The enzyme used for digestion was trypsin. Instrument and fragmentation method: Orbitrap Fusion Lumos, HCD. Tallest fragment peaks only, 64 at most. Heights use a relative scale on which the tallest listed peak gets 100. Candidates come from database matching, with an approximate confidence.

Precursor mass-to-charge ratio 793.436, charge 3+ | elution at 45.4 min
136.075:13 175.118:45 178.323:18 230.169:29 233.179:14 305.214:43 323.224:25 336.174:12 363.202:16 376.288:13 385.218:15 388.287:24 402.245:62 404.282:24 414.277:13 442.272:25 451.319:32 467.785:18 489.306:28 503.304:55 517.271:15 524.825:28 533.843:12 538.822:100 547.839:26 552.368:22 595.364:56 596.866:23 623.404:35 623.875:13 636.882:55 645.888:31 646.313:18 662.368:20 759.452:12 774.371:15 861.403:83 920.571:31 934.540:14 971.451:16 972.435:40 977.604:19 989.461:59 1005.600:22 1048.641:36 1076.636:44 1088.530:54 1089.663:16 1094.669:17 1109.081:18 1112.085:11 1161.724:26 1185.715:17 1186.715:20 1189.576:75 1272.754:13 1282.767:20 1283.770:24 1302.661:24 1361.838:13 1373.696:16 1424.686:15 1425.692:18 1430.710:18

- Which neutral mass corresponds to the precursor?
  From (m/z − 1.00728) × 3 we get 2377.286 Da.

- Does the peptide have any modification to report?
  Yes, this peptide has a TMTpro tag on the N-terminus.

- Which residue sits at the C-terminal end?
  Arginine (R).

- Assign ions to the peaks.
  175.12 y_1, 305.21 cleaved tag, 385.22 y_3-NH3, 402.25 y_3, 467.79 b_6++, 503.30 b_7++, 517.27 y_4, 538.82 b_8++, 595.36 b_9++, 636.88 b_10-H2O++, 645.89 b_10++, 646.31 y_5, 759.45 b_12++, 774.37 y_6, 861.40 y_7, 971.45 y_8-H2O, 972.44 y_8-NH3, 977.60 a_7, 989.46 y_8, 1005.60 b_7, 1048.64 a_8, 1076.64 b_8, 1088.53 y_9, 1189.58 y_10, 1272.75 b_10-H2O, 1302.66 y_11, 1373.70 y_12

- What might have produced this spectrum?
  [+304.2071]-RTLTGTAALTVQSQEDNLR
Conf.: 99%

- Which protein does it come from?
  Leukotriene A-4 hydrolase (LTA4H, P09960), residues 33 to 51.

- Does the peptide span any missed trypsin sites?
  1, on the C-terminal side of R1.